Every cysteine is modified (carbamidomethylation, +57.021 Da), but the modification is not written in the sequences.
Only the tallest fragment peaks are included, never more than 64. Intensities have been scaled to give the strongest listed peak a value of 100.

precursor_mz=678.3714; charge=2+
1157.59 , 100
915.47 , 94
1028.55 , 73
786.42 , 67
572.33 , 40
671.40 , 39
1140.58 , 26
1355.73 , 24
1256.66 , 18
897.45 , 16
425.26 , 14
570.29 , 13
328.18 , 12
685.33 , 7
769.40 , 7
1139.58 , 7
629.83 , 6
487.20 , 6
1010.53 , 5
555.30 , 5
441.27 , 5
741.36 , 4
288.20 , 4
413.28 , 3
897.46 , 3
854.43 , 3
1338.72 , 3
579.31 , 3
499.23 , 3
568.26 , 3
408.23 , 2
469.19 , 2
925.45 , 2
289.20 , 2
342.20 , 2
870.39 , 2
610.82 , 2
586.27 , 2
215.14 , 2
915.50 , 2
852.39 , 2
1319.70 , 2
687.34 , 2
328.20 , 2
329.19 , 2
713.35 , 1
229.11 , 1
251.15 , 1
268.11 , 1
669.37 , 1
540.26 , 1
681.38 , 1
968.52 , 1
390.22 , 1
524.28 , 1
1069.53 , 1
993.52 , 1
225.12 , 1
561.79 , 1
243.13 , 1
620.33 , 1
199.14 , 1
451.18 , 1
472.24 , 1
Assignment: VVELEDVFHLR
ID confidence: confident, 99%
Modifications: none | Elemental formula: C62H98N16O18 | Monoisotopic mass: 1354.7245 Da | Precursor mass error: +2.8 ppm | Intensity explained: 84% | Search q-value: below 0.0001
Ion assignments: [(215.14, "int. EL-CO"), (225.12, "int. EL-H2O"), (243.13, "int. EL"), (251.15, "int. HL"), (288.20, "y2"), (328.18, "b3"), (342.20, "int. VEL"), (408.23, "y3-NH3"), (425.26, "y3"), (441.27, "b4"), (487.20, "int. ELED"), (499.23, "int. DVFH"), (555.30, "y4-NH3"), (570.29, "y9-H2O^2+"), (572.33, "y4"), (669.37, "parent-H2O^2+"), (671.40, "y5"), (685.33, "b6"), (769.40, "y6-NH3"), (786.42, "y6"), (897.46, "y7-H2O"), (915.47, "y7"), (1010.53, "y8-H2O"), (1028.55, "y8"), (1139.58, "y9-H2O"), (1157.59, "y9"), (1256.66, "y10"), (1355.73, "parent")]

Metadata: Peptides were generated by digestion with trypsin. The instrument was timsTOF Pro.